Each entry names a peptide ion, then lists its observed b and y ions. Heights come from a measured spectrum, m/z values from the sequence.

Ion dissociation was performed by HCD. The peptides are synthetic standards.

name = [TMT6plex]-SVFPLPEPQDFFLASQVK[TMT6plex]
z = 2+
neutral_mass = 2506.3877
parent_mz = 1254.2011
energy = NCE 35
mz	Int. %	assignment
317.202	23	b1+
376.276	32	y1+
416.271	60	b2+
475.344	15	y2+
563.339	100	b3+
603.403	11	y3+
660.392	17	b4+
690.435	31	y4+
754.919	11	y11++
761.472	27	y5+
773.476	70	b5+
867.967	10	y13++
870.529	1	b6+
874.556	16	y6+
924.509	3	y14++
973.035	5	y15++
999.571	34	b7+
1021.624	13	y7+
1046.569	6	y16++
1168.693	25	y8+
1224.683	3	b9+
1283.720	9	y9+
1339.710	9	b10+
1411.778	2	y10+
1486.778	3	b11+
1508.831	45	y11+
1633.846	3	b12+
1637.874	3	y12+
1734.926	41	y13+
1746.930	2	b13+
1817.968	2	b14+
1848.010	4	y14+
1905.000	1	b15+
1945.063	17	y15+
$$$$

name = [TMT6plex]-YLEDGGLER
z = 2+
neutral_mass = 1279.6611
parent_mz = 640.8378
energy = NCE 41
mz	Int. %	assignment
175.119	57	y1+
304.162	4	y2+
393.234	34	b1+
417.246	2	y3+
474.267	3	y4+
506.318	18	b2+
531.289	100	y5+
635.360	15	b3+
646.315	15	y6+
750.387	29	b4+
775.358	7	y7+
807.409	12	b5+
864.430	45	b6+
888.442	13	y8+
977.514	7	b7+
$$$$

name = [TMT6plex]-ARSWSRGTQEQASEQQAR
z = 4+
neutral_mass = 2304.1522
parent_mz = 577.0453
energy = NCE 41
mz	Int. %	assignment
175.119	68	y1+
229.158	23	b2++
246.156	27	y2+
251.640	1	y4++
272.674	5	b3++
301.207	6	b1+
325.189	8	b6+++
344.196	2	b7+++
359.678	1	y6++
365.714	2	b4++
374.215	34	y3+
377.879	4	b8+++
409.230	4	b5++
420.565	12	b9+++
457.308	2	b2+
463.579	62	b10+++
487.280	6	b6++
502.273	77	y4+
506.265	76	b11+++
515.791	4	b7++
529.945	31	b12+++
558.955	23	b13+++
566.315	41	b8++
601.969	22	b14+++
630.344	16	b9++
631.316	53	y5+
644.656	8	b15+++
687.342	12	b16+++
694.865	59	b10++
711.021	7	b17+++
718.348	100	y6+
758.895	30	b11++
788.377	3	y14++
789.385	67	y7+
794.413	12	b12++
837.929	9	b13++
881.417	5	y15++
902.450	18	b14++
917.444	17	y8+
924.933	5	y16++
966.480	4	b15++
1046.486	6	y9+
1174.545	2	y10+
1332.614	2	y12+
$$$$

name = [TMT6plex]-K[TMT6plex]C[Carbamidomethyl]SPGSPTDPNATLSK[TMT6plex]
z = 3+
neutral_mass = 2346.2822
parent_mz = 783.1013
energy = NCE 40
mz	Int. %	assignment
294.218	5	b1++
374.233	11	b2++
374.742	3	y5++
376.276	49	y1+
417.749	30	b3++
463.308	100	y2+
466.275	2	b4++
480.290	1	y7++
494.786	38	b5++
537.803	2	y8++
538.302	50	b6++
576.392	55	y3+
586.829	4	b7++
587.428	29	b1+
636.854	2	y10++
637.352	9	b8++
677.440	45	y4+
680.370	3	y11++
694.866	64	b9++
743.392	2	b10++
747.459	14	b2+
748.477	32	y5+
800.414	4	b11++
800.923	4	y14++
834.491	18	b3+
835.932	1	b12++
862.520	15	y6+
959.572	39	y7+
988.565	11	b5+
1074.599	4	y8+
1075.597	16	b6+
1175.647	2	y9+
1272.700	2	y10+
1273.698	2	b8+
1388.724	9	b9+
$$$$

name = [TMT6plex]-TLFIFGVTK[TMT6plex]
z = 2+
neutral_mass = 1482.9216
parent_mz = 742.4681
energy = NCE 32
mz	Int. %	assignment
331.218	48	b1+
376.276	31	y1+
444.302	59	b2+
477.323	45	y2+
576.392	14	y3+
591.370	84	b3+
633.413	66	y4+
704.454	77	b4+
780.482	100	y5+
851.523	36	b5+
893.566	48	y6+
908.544	19	b6+
1007.613	23	b7+
1040.634	43	y7+
1108.660	10	b8+
1153.718	23	y8+
$$$$

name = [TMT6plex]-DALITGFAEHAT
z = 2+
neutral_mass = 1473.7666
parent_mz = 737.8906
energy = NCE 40
mz	Int. %	assignment
120.066	1	y1+
191.103	1	y2+
328.162	19	y3+
345.197	27	b1+
416.234	48	b2+
457.204	2	y4+
528.241	1	y5+
529.318	100	b3+
642.402	54	b4+
642.843	3	b10++
743.450	21	b5+
800.472	53	b6+
947.540	25	b7+
1018.577	18	b8+
1147.620	15	b9+
$$$$

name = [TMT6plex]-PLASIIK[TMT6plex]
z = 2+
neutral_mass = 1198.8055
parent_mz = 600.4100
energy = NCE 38
mz	Int. %	assignment
327.223	7	b1+
376.276	100	y1+
440.307	71	b2+
489.360	70	y2+
511.344	65	b3+
598.376	60	b4+
602.444	31	y3+
689.476	62	y4+
711.460	41	b5+
760.513	43	y5+
824.544	27	b6+
873.597	13	y6+
$$$$